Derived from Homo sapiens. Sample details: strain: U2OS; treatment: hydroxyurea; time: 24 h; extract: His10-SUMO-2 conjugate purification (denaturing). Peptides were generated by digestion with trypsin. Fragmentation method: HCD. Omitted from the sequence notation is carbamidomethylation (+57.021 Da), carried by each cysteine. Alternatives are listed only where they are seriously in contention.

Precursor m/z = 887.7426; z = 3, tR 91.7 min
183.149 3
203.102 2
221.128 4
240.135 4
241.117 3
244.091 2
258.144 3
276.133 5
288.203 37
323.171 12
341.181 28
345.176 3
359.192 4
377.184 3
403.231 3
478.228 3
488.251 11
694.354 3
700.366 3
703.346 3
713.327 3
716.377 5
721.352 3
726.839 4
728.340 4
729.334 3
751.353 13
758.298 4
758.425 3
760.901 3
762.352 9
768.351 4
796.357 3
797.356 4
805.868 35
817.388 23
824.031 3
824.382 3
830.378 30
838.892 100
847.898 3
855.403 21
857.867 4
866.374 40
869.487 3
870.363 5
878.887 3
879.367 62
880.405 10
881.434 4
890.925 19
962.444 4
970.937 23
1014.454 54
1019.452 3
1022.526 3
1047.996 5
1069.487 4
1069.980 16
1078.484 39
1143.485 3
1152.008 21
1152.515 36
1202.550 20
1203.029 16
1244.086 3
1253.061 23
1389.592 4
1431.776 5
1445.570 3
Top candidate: (carb)-ITTFQSCAVSANSCGGDDRFLVGR, fairly high, 90%
Mods: carbamylation on the N-terminus
Molecular formula: C109H173N35O39S2
Error: -0.4 ppm
Bonds covered: 11 of 23
Protein: Homeobox protein Hox-A1 (HOXA1, P49639)
Species: Homo sapiens
Measured neutral mass: 2660.206 Da
Peak assignments: 203.102 -> internal-TT; 240.135 -> b2-H2O; 258.144 -> b2; 276.133 -> internal-FQ; 341.181 -> b3-H2O; 359.192 -> b3; 377.184 -> internal-TFQ; 478.228 -> internal-TTFQ; 488.251 -> b4-H2O; 703.346 -> b6-H2O; 721.352 -> b6; 726.839 -> y13^2+; 762.352 -> y14^2+; 768.351 -> y21^3+; 797.356 -> y15-NH3^2+; 805.868 -> y15^2+; 855.403 -> y16^2+; 890.925 -> y17^2+; 970.937 -> y18^2+; 1014.454 -> y19^2+; 1069.487 -> y20-H2O^2+; 1069.980 -> y20-NH3^2+; 1078.484 -> y20^2+; 1152.008 -> y21^2+; 1152.515 -> y21^2+ iso1; 1202.550 -> y22^2+; 1253.061 -> y23^2+